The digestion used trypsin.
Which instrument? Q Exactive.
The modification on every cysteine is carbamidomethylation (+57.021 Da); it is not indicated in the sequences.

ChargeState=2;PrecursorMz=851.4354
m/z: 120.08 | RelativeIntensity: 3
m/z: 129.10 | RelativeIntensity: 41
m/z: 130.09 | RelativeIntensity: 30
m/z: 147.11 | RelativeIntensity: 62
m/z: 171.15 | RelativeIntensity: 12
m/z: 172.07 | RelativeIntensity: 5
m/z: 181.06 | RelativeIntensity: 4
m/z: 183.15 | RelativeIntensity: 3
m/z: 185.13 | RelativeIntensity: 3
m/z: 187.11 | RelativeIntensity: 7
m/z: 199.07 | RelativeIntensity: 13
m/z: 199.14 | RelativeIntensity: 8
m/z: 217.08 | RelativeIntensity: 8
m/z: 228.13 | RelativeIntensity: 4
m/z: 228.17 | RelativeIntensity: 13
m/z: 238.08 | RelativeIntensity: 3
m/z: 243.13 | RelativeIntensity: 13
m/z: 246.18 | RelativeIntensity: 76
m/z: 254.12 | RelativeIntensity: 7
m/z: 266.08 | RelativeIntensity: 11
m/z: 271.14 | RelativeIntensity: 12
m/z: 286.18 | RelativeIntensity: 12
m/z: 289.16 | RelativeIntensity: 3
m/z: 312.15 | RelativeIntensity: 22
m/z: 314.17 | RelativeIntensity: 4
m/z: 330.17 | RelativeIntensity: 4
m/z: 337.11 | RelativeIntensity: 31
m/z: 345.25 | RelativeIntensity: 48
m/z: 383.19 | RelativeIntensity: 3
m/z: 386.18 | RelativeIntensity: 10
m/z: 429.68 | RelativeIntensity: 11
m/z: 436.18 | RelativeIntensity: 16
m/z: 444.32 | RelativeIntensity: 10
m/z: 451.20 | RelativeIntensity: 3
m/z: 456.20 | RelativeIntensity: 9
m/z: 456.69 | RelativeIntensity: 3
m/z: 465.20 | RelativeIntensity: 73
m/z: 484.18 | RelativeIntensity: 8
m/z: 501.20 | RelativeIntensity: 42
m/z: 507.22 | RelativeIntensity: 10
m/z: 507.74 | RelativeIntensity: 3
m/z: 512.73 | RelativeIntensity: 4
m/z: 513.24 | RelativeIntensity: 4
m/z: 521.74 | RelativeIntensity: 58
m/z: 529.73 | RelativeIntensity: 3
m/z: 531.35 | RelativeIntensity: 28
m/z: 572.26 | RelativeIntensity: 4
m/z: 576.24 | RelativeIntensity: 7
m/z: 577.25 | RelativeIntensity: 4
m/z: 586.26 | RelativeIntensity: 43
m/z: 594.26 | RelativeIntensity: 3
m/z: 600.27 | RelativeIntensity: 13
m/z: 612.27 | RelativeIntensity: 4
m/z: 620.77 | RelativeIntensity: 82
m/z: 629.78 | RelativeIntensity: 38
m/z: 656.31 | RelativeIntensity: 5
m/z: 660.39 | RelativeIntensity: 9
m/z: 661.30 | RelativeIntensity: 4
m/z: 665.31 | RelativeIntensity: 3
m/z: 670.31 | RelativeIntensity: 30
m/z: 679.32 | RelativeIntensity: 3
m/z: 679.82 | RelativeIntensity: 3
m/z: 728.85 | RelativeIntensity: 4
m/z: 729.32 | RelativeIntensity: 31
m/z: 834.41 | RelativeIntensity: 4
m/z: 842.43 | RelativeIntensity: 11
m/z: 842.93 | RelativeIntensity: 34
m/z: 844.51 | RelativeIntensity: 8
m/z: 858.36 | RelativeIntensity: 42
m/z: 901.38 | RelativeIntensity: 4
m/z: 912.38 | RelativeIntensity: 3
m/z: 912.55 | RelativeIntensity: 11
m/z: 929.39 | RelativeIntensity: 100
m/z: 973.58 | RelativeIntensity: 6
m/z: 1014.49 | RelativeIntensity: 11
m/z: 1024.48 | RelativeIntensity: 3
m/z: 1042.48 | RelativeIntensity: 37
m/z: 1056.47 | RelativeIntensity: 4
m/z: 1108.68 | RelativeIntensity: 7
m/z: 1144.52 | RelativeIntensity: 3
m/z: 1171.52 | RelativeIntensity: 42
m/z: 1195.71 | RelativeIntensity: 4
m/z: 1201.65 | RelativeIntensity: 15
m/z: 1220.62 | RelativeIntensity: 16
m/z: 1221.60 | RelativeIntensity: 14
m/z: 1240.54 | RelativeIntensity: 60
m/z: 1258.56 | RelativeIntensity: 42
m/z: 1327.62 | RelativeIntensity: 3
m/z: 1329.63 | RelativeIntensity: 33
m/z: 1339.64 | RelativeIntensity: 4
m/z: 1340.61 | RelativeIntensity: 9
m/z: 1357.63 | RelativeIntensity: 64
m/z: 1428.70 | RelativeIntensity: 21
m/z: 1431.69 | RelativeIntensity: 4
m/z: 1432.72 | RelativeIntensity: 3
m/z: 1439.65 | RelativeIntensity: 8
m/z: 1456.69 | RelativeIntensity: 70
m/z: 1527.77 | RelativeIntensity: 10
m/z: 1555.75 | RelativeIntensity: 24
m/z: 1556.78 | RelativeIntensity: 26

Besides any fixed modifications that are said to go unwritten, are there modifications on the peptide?
No reportable modification.

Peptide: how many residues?
Residues: 15.

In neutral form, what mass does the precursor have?
Mass (neutral) 1700.856 Da, computed as (m/z − 1.00728) × 2.

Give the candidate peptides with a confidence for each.
1. NRDDVEEALESVVVK | 99%

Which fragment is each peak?
147.11 (y1), 246.18 (y2), 345.25 (y3), 444.32 (y4), 531.35 (y5), 660.39 (y6), 844.51 (y8), 386.18 (b3), 501.20 (b4), 600.27 (b5), 729.32 (b6), 858.36 (b7), 429.68 (b7^2), 929.39 (b8), 465.20 (b8^2), 1042.48 (b9), 521.74 (b9^2), 1171.52 (b10), 586.26 (b10^2), 1258.56 (b11), 629.78 (b11^2), 1357.63 (b12), 1456.69 (b13), 728.85 (b13^2), 1555.75 (b14), 129.10 (y1-H2O), 130.09 (y1-NH3), 228.17 (y2-H2O), 254.12 (b2-NH3), 484.18 (b4-NH3), 456.20 (b8-H2O^2), 456.69 (b8-NH3^2), 512.73 (b9-H2O^2), 513.24 (b9-NH3^2), 577.25 (b10-H2O^2), 1240.54 (b11-H2O), 620.77 (b11-H2O^2), 670.31 (b12-H2O^2), 1439.65 (b13-NH3), 1014.49 (a9), 1329.63 (a12), 1428.70 (a13), 1527.77 (a14), 842.43 (prec-H2O^2), 842.93 (prec-NH3^2), 171.15 (internal VV-CO), 185.13 (internal AL), 187.11 (internal SV), 199.07 (internal ES-H2O), 199.14 (internal VV), 217.08 (internal ES), 243.13 (internal LE), 286.18 (internal SVV), 312.15 (internal LES-H2O), 314.17 (internal EAL), 330.17 (internal LES), 1556.78 (b14 M+1)

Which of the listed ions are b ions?
b3, b4, b5, b6, b7, b8, b9, b10, b11, b12, b13 and b14.

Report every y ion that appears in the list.
y1, y2, y3, y4, y5, y6 and y8.

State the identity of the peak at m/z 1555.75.
Peak m/z 1555.75 -> b14: the first 14 residues (NRDDVEEALESVVV), charge 1+.

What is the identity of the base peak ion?
For m/z 929.39, the assignment is b8: the first 8 residues (NRDDVEEA), charge 1+.